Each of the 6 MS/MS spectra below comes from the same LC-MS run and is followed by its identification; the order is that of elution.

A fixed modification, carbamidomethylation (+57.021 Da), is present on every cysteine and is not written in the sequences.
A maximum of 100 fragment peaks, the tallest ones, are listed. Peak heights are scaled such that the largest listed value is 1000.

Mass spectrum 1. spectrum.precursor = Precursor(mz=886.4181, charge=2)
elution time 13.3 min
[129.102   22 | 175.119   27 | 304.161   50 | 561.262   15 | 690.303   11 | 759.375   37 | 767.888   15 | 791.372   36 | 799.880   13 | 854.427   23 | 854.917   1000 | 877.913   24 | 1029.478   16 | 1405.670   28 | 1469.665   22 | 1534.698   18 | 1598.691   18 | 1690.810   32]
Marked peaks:
y1: 175.119
y2: 304.161
y4: 561.262
y5: 690.303
y8: 1029.478
Ranking:
* SSPPM[Oxidation]ARPIEEQEER (90%)

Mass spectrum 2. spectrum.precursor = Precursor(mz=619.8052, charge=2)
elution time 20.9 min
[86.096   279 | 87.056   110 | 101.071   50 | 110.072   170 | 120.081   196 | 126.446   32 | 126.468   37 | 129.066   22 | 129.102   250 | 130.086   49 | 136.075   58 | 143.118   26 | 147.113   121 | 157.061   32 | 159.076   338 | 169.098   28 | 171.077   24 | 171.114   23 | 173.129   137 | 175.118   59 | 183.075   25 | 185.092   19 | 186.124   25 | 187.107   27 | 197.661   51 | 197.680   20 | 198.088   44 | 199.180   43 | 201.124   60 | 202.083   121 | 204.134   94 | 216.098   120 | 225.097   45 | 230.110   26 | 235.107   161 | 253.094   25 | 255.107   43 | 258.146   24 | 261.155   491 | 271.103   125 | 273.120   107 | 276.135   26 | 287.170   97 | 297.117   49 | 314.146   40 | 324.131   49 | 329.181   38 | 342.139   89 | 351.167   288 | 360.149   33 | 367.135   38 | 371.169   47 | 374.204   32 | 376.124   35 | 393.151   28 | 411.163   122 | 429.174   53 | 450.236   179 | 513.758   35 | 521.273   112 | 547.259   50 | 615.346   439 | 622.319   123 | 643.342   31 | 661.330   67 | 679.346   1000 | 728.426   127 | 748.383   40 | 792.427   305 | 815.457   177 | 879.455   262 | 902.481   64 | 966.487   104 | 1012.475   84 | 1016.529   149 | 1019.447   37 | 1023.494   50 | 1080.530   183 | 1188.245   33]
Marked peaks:
immonium L/I: 86.096
int. AG-CO: 101.071
int. AG: 129.066
y1-H2O: 129.102
y1-NH3: 130.086
int. IG-CO: 143.118
y1: 147.113
b2: 159.076
int. IG: 171.114
int. SI-CO: 173.129
y2-H2O: 186.124
y2-NH3: 187.107
b3-H2O: 198.088
int. SI: 201.124
int. GGS: 202.083
y2: 204.134
b3: 216.098
b4-H2O: 255.107
int. SIG: 258.146
b4: 273.120
y3-CH4SO: 287.170
int. GTAV: 329.181
b5-H2O: 342.139
y3: 351.167
b5: 360.149
b6-H2O: 429.174
y4: 450.236
y5: 521.273
y7-CH4SO: 615.346
y6: 622.319
y7-H2O: 661.330
y7: 679.346
y8-CH4SO: 728.426
y8: 792.427
y9-CH4SO: 815.457
y9: 879.455
y10: 966.487
y12-CH4SO: 1016.529
y12: 1080.530
Ranking:
* SAGGSSIGTAVM[Oxidation]GK (99%)

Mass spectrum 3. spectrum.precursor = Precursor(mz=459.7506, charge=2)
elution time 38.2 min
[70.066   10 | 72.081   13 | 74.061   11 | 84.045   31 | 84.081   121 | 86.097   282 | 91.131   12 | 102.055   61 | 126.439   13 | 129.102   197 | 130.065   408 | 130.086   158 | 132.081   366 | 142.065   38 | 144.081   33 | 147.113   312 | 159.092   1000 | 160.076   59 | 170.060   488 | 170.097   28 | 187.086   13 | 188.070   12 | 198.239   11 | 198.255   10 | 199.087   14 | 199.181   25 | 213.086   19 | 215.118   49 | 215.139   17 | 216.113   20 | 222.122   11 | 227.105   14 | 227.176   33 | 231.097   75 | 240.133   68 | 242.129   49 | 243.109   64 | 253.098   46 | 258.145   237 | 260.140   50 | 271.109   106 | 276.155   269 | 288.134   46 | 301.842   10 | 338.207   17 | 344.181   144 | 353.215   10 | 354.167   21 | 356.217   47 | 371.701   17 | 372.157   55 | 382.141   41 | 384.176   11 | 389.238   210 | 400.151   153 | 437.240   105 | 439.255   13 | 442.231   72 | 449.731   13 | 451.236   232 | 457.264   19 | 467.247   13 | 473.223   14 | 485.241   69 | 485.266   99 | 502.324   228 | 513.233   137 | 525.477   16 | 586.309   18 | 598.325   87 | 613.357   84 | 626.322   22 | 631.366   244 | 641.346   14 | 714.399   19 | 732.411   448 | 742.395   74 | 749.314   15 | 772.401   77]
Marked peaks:
immonium T: 74.061
immonium E-H2O: 84.045
immonium K-NH3: 84.081
immonium L/I: 86.097
immonium E: 102.055
y1-H2O: 129.102
y1-NH3: 130.086
y1: 147.113
immonium W: 159.092
int. LL-CO: 199.181
int. TE-H2O: 213.086
int. LL: 227.176
int. TE: 231.097
y2-H2O: 258.145
a2: 260.140
y2: 276.155
b2: 288.134
int. ELL-H2O: 338.207
int. TEL: 344.181
int. ELL: 356.217
y3: 389.238
prec-NH3^2+: 451.236
int. TELL: 457.264
y4: 502.324
y5-H2O: 613.357
y5: 631.366
y6-H2O: 714.399
y6: 732.411
Ranking:
* WTELLEK (99%)

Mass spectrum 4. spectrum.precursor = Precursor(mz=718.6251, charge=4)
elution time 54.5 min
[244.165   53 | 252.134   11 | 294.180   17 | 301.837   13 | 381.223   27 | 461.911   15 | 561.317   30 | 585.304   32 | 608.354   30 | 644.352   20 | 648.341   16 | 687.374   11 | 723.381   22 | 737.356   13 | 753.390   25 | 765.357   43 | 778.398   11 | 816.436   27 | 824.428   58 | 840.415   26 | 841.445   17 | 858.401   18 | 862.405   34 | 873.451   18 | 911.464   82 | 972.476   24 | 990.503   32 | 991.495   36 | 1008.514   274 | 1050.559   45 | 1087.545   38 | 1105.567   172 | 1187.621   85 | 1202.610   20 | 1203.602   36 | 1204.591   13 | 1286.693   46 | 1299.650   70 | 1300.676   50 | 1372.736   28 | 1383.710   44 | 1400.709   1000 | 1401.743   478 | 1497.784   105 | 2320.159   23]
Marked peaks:
y2: 244.165
b3-H2O: 252.134
int. PPV: 294.180
y3: 381.223
int. PLHVN: 561.317
int. PPVSFG: 585.304
y5: 608.354
y6: 723.381
b16-NH3^2+: 778.398
y7: 824.428
y16-NH3^2+: 873.451
y8: 911.464
y9-H2O: 990.503
y9-NH3: 991.495
y9: 1008.514
y10-H2O: 1087.545
y10: 1105.567
y11: 1202.610
y23^2+: 1203.602
y12: 1299.650
y27^2+: 1400.709
Ranking:
* ATPPVSFGPASPLHVNPPPPSTDNIHPK (90%)

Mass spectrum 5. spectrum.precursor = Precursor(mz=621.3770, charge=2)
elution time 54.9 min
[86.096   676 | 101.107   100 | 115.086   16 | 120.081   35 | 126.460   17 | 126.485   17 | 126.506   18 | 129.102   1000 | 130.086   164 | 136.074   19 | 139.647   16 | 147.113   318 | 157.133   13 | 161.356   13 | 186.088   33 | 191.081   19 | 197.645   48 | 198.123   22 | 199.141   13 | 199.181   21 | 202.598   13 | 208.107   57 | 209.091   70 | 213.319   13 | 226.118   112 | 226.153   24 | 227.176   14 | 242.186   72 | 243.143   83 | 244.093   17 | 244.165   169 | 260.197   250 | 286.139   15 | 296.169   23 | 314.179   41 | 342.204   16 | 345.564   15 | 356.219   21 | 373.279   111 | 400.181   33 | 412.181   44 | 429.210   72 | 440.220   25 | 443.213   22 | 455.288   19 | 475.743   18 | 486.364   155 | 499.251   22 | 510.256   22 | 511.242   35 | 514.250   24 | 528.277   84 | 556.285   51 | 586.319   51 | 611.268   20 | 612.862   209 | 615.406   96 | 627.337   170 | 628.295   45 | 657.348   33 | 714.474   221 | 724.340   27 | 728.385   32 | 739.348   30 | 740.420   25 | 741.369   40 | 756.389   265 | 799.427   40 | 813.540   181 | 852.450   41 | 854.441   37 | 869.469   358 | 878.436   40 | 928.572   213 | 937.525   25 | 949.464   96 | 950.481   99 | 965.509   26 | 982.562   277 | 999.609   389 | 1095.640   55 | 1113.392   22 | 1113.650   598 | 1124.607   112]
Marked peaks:
immonium L/I: 86.096
a1: 101.107
y1-H2O: 129.102
y1-NH3: 130.086
y1: 147.113
int. NA: 186.088
int. LL-CO: 199.181
b2-NH3: 226.118
int. LL: 227.176
y2-H2O: 242.186
b2: 243.143
y2: 260.197
int. ADV: 286.139
b3-H2O: 296.169
b3: 314.179
int. VEL: 342.204
int. ELL: 356.219
y3: 373.279
int. NADV: 400.181
b4-NH3: 412.181
b4: 429.210
int. DVVE: 443.213
int. VELL: 455.288
y4: 486.364
b5: 528.277
prec-NH3^2+: 612.862
y5: 615.406
b6: 627.337
y6: 714.474
b7: 756.389
y7: 813.540
b8-NH3: 852.450
b8: 869.469
y8: 928.572
b9: 982.562
y9: 999.609
b10: 1095.640
y10: 1113.650
Ranking:
* KNADVVELLLK (99%)

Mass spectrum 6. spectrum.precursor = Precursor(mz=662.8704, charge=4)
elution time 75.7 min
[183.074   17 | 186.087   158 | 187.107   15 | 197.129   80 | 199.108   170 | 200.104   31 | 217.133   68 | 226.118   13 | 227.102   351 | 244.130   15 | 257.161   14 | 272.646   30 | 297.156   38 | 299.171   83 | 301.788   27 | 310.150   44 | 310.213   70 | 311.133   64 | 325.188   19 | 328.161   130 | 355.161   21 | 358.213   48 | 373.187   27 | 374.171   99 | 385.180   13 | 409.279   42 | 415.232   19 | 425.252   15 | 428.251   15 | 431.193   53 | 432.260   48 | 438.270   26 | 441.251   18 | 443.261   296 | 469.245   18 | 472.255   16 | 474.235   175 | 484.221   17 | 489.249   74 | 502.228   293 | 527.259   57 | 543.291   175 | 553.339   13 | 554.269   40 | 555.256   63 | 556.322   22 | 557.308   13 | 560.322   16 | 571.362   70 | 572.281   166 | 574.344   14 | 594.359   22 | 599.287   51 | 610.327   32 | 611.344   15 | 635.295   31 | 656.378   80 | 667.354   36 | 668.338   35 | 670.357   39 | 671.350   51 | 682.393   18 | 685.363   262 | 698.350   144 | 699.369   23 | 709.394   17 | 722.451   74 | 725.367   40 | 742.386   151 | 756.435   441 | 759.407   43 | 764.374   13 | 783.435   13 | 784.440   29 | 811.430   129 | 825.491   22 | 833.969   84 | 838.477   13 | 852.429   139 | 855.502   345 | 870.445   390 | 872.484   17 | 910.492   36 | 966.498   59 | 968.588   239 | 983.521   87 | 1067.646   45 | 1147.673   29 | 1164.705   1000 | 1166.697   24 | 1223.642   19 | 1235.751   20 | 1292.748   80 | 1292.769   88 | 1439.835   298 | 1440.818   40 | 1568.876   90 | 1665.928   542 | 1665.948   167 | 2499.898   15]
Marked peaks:
b2-NH3: 183.074
int. GQ: 186.087
int. PV: 197.129
int. PE-CO: 199.108
b2: 200.104
int. QP: 226.118
int. PE: 227.102
y2-H2O: 257.161
int. AQP: 297.156
int. LGQ: 299.171
b3-H2O: 310.150
int. PVI: 310.213
b3-NH3: 311.133
int. GAPV: 325.188
b3: 328.161
int. PFL: 358.213
int. QPF: 373.187
int. PEF: 374.171
int. PVIV: 409.279
int. PFLG: 415.232
y4-H2O: 425.252
y8^2+: 428.251
int. PEFG: 431.193
y4: 443.261
int. PEFGA: 502.228
int. PFLGQ: 543.291
b5-H2O: 554.269
b5-NH3: 555.256
b5: 572.281
y11-NH3^2+: 574.344
int. PVIVGQ: 594.359
int. PFLGQL: 656.378
b6-H2O: 667.354
b6-NH3: 668.338
y6-NH3: 682.393
b6: 685.363
b7-NH3: 725.367
b7: 742.386
y7: 756.435
y8-NH3: 838.477
b8-H2O: 852.429
y8: 855.502
b8: 870.445
b9-NH3: 966.498
y9: 968.588
b9: 983.521
y10: 1067.646
y11-NH3: 1147.673
y11: 1164.705
y12: 1235.751
y13: 1292.769
y14: 1439.835
y15: 1568.876
y16: 1665.928
Ranking:
* QAQPFLGQLPEFGAPVIVGQKPAQK (99%)

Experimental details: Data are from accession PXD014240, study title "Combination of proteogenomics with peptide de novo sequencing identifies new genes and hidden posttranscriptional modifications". Species: Sordaria macrospora. Recorded for this sample: strain: R19027 (wild type); genotype: wild type; genome: PRJNA391581; material: mycelium; time: 7 days; medium: BMM liquid medium; method: trypsin digestion, pH 8. The peptides come from proteins digested with trypsin.